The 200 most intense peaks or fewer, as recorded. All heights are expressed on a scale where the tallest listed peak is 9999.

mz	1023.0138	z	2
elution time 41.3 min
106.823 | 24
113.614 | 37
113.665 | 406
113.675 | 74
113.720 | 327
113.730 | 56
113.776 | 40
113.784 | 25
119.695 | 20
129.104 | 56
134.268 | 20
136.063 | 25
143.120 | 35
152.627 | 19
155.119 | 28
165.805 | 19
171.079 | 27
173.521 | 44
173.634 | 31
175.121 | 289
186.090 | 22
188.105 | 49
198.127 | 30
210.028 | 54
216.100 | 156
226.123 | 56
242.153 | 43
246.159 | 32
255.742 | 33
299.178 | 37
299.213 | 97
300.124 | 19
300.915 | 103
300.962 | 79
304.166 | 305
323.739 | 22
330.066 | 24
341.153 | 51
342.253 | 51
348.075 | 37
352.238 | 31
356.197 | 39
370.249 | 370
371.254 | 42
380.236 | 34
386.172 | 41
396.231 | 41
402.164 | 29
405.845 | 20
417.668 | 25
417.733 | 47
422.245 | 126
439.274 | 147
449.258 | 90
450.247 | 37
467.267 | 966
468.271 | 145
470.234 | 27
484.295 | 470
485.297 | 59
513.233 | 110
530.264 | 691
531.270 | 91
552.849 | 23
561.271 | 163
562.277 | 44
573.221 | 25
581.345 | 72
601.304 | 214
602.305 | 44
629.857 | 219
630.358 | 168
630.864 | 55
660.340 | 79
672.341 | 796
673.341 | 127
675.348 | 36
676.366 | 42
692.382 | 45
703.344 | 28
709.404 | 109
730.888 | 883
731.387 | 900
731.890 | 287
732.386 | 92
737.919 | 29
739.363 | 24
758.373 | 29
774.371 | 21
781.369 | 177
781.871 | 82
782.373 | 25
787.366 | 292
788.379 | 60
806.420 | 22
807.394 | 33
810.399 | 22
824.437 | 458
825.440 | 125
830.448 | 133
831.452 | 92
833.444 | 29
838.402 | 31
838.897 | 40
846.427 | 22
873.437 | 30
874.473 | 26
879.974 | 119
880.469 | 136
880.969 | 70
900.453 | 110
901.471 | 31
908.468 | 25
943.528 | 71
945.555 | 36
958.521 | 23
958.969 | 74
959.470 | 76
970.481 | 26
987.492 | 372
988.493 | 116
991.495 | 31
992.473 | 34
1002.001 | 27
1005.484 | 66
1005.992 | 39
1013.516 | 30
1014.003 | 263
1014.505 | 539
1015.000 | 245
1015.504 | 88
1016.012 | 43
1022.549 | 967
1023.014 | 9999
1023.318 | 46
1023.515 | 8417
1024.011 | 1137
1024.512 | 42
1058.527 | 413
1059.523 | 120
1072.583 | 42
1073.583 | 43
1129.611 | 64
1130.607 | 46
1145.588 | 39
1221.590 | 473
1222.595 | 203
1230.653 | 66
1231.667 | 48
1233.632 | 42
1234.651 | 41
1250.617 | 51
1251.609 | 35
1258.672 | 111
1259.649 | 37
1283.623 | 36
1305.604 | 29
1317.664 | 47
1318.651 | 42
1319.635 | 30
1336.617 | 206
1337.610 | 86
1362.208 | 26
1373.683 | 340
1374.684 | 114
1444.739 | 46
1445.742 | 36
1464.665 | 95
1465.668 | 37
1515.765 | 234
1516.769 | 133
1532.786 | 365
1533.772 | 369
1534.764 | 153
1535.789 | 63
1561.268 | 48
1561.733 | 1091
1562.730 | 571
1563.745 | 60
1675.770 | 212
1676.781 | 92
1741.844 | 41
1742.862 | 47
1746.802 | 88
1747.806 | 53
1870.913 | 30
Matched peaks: 175.12 = y1 | 304.17 = y2 | 530.26 = y4 | 601.30 = y5 | 672.34 = y6 | 787.37 = y7 | 900.45 = y8 | 1221.59 = y11 | 1336.62 = y12 | 1464.67 = y13 | 1561.73 = y14 | 781.37 = y14 2+ | 1675.77 = y15 | 838.40 = y15 2+ | 1746.80 = y16 | 958.97 = y18 2+ | 299.21 = b3 | 370.25 = b4 | 484.30 = b5 | 581.35 = b6 | 709.40 = b7 | 824.44 = b8 | 987.49 = b9 | 1058.53 = b10 | 1145.59 = b11 | 1258.67 = b12 | 1373.68 = b13 | 1444.74 = b14 | 1515.77 = b15 | 758.37 = b15 2+ | 1741.84 = b17 | 1870.91 = b18 | 513.23 = y4-NH3 | 352.24 = b4-H2O | 467.27 = b5-NH3 | 692.38 = b7-NH3 | 806.42 = b8-H2O | 970.48 = b9-NH3 | 342.25 = a4 | 1014.00 = p-H2O 2+ | 1014.51 = p-NH3 2+ | 1023.01 = p 2+ | 186.09 = int. AN | 198.13 = int. PQ-CO | 226.12 = int. PQ | 242.15 = int. GLA | 299.18 = int. LAN | 356.20 = int. GLAN | 396.23 = int. LANP | 371.25 = b4 iso1 | 468.27 = b5-NH3 iso1 | 485.30 = b5 iso1 | 531.27 = y4 iso1 | 602.31 = y5 iso1 | 673.34 = y6 iso1 | 781.87 = y14 2+ iso1 | 782.37 = y14 2+ iso2 | 825.44 = b8 iso1 | 838.90 = y15 2+ iso1 | 959.47 = y18 2+ iso1 | 988.49 = b9 iso1 | 1015.00 = p-NH3 2+ iso1 | 1015.50 = p-NH3 2+ iso2 | 1016.01 = p-NH3 2+ iso3 | 1023.52 = p 2+ iso1 | 1024.01 = p 2+ iso2 | 1024.51 = p 2+ iso3 | 1059.52 = b10 iso1 | 1222.60 = y11 iso1 | 1337.61 = y12 iso1 | 1374.68 = b13 iso1 | 1445.74 = b14 iso1 | 1465.67 = y13 iso1 | 1516.77 = b15 iso1 | 1562.73 = y14 iso1 | 1563.75 = y14 iso2 | 1676.78 = y15 iso1 | 1742.86 = b17 iso1 | 1747.81 = y16 iso1
Possible identities:
  KGLANPQDYASIDAAPEER, 0.99
Calculated mass: 2043.9861 Da; Precursor error: +13.1 ppm; Matched intensity: 78%; Observed mass: 2044.013 Da; Order not shown by the fragments: G2-L3, P16-E17

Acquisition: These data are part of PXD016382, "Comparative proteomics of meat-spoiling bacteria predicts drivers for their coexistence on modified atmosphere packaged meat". Sample conditions: material: bacterial cells; medium: meat simulation medium; time: exponential growth phase. The digestion used trypsin. The peptide ions were fragmented by HCD; the mass spectrometer was Q Exactive HF-X.